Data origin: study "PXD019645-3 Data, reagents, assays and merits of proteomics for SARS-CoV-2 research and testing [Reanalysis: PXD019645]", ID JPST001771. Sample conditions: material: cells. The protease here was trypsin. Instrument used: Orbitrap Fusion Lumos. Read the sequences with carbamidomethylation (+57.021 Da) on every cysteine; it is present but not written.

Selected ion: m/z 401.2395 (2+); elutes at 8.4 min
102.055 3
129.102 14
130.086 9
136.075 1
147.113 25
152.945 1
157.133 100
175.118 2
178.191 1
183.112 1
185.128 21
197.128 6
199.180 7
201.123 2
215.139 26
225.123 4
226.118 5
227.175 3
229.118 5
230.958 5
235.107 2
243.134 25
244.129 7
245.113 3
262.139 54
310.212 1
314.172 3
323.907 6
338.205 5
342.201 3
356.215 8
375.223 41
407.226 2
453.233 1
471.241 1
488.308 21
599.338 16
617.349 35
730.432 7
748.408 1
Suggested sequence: ALEILDK (0.90) or AIELLDK (0.10)
Mods: none
Error: +0.1 ppm
Measured neutral mass: 800.464 Da
Residues the ladder does not order: none
Fragment ions for the first candidate: 102.055 -> Imm-E, 129.102 -> y1-H2O, 130.086 -> y1-NH3, 147.113 -> y1, 157.133 -> a2, 185.128 -> b2, 199.180 -> IL-CO internal, 201.123 -> LD-CO internal, 215.139 -> LE-CO internal, 225.123 -> LE-H2O internal, 227.175 -> IL internal, 229.118 -> LD internal, 243.134 -> LE internal, 244.129 -> y2-H2O, 245.113 -> y2-NH3, 262.139 -> y2, 314.172 -> b3, 338.205 -> LEI-H2O internal, 342.201 -> ILD internal, 356.215 -> LEI internal, 375.223 -> y3, 471.241 -> EILD internal, 488.308 -> y4, 599.338 -> y5-H2O, 617.349 -> y5, 730.432 -> y6